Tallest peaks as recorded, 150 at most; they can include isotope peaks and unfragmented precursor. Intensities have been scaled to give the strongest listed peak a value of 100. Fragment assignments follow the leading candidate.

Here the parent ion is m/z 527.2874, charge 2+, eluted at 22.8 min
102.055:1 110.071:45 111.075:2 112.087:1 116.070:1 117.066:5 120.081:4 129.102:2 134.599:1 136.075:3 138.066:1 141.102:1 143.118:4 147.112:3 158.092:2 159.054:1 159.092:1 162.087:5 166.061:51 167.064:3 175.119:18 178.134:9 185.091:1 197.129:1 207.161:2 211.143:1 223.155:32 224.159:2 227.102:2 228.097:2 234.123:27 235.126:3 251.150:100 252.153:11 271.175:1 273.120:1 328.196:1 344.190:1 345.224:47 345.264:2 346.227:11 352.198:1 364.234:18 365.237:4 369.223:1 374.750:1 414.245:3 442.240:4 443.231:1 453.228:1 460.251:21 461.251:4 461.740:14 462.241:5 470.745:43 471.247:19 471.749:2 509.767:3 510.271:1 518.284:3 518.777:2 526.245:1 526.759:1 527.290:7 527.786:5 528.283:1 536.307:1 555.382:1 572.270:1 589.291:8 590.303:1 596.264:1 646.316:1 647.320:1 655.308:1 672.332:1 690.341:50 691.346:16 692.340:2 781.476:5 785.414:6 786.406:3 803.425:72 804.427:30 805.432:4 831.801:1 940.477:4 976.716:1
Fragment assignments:
- 102.055: imm E
- 110.071: imm H
- 111.075: imm H M+1
- 112.087: imm R-NH3
- 158.092: y_1-NH3
- 175.119: y_1
- 223.155: a_2
- 224.159: a_2 M+1
- 251.150: b_2
- 252.153: b_2 M+1
- 271.175: y_2-NH3
- 328.196: y_3-NH3
- 345.224: y_3
- 346.227: y_3 M+1
- 352.198: int HLT
- 364.234: b_3
- 365.237: b_3 M+1
- 442.240: y_4-H2O
- 460.251: y_4
- 461.251: y_4 M+1
- 461.740: y_8-H2O++
- 462.241: y_8-H2O++ M+1
- 470.745: y_8++
- 471.247: y_8++ M+1
- 471.749: y_8++ M+2
- 518.284: p-H2O++
- 518.777: p-NH3++
- 527.290: p++
- 572.270: y_5-NH3
- 589.291: y_5
- 672.332: y_6-H2O
- 690.341: y_6
- 691.346: y_6 M+1
- 785.414: y_7-H2O
- 803.425: y_7
- 804.427: y_7 M+1
- 805.432: y_7 M+2
- 940.477: y_8
Peptide call: IHLTEN[+0.9840]GIR
Match confidence: 99%
Calculated monoisotopic mass: 1052.5615 Da; Cleavages seen: 7 of 8; Protein: Leucine--tRNA ligase, cytoplasmic (LARS1, Q9P2J5); Organism: Homo sapiens; Measured neutral mass: 1052.560 Da; Stretches of unproven order: G7-I8

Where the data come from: Origin (species): Homo sapiens. Sample conditions: run type: fraction series; strain: MHCC97H; material: cells; health: hepatocellular carcinoma; method: Q Exactive, data-dependent LC-MS/MS. Ions fragmented via HCD.